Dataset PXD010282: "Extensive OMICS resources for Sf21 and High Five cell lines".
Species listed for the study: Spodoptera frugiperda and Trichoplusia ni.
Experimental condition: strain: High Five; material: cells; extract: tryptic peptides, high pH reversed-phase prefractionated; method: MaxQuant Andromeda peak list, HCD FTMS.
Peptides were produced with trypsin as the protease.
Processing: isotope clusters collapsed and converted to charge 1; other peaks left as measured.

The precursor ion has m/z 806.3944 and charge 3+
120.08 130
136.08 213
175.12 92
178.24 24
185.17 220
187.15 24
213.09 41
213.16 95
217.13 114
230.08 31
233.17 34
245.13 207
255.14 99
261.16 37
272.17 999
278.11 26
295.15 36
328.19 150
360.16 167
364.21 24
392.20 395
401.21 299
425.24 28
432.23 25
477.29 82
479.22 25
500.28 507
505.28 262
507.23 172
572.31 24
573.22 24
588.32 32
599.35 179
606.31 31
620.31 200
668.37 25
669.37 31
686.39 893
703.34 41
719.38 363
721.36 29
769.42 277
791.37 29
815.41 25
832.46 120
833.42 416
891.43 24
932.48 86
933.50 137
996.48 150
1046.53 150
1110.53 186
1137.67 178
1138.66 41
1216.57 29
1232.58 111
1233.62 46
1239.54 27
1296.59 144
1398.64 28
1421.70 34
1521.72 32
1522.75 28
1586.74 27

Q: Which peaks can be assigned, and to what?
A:
| m/z | ion |
|---|---|
| 175.12 | y(1) +R |
| 272.17 | y(2) +P |
| 401.21 | y(3) +E |
| 500.28 | y(4) +V |
| 599.35 | y(5) +V |
| 686.39 | y(6) +S |
| 833.42 | y(7) +M[Oxidation] |
| 996.48 | y(8) +Y |
| 1110.53 | y(9) +N |
| 1296.59 | y(11) +GE |
| 213.16 | b(2) +IV |
| 328.19 | b(3) +D |
| 425.24 | b(4) +P |
| 572.31 | b(5) +F |
| 719.38 | b(6) +F |
| 832.46 | b(7) +I |
| 1421.70 | b(13) |
| 255.14 | y(2)-NH3 |
| 668.37 | y(6)-H2O |
| 769.42 | y(7)-CH4SO |
| 815.41 | y(7)-H2O |
| 932.48 | y(8)-CH4SO |
| 1046.53 | y(9)-CH4SO |
| 1521.72 | y(14)-CH4SO |
| 185.17 | a(2) |
| 213.09 | int. DP |
| 217.13 | int. PF-CO |
| 233.17 | int. FI-CO |
| 245.13 | int. PF |
| 261.16 | int. FI |
| 278.11 | int. NY |
| 295.15 | int. FF |
| 360.16 | int. DPF |
| 392.20 | int. PFF |
| 505.28 | int. PFFI |
| 507.23 | int. DPFF |
| 120.08 | F immonium |
| 136.08 | Y immonium |

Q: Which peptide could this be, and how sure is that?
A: IVDPFFITSTGENYM[Oxidation]SVVEPR
Match confidence: 99%